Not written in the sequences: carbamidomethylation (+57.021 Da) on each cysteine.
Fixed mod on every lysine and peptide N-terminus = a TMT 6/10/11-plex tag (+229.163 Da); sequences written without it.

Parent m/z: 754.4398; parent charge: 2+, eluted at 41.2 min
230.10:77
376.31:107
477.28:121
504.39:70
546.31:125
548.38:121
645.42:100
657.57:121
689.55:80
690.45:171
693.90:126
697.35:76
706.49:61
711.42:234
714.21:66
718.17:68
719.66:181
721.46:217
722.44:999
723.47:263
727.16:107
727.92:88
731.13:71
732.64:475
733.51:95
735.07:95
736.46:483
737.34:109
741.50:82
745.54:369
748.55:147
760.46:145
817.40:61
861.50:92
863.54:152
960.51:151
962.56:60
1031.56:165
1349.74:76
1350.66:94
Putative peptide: STQVDTVATK (confidence 0.99)
Modified residues: only the fixed ones | Formula: C59[13C]8H116N14[15N]2O22 | Theoretical neutral mass: 1506.8659 Da | Error: -0.6 ppm | Intensity explained: 29% | Bond coverage: 7 of 9 | Protein: Amino acid transporter heavy chain SLC3A2 (SLC3A2, P08195) | Species: Homo sapiens | Residues whose order the peaks leave open: S1-Q3
Fragment matches:
- y1, 376.31
- y2, 477.28
- b3, 546.31
- y3, 548.38
- b4, 645.42
- p-H2O^2, 745.54
- y5, 748.55
- b5, 760.46
- b6, 861.50
- y6, 863.54
- b7, 960.51
- y7, 962.56
- b8, 1031.56

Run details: This one is from Homo sapiens. Sample details: fraction: 18. The digestion used trypsin. Spectra were acquired by CID fragmentation; the instrument was Orbitrap Fusion Lumos. Fragment tolerance: 0.5 m/z.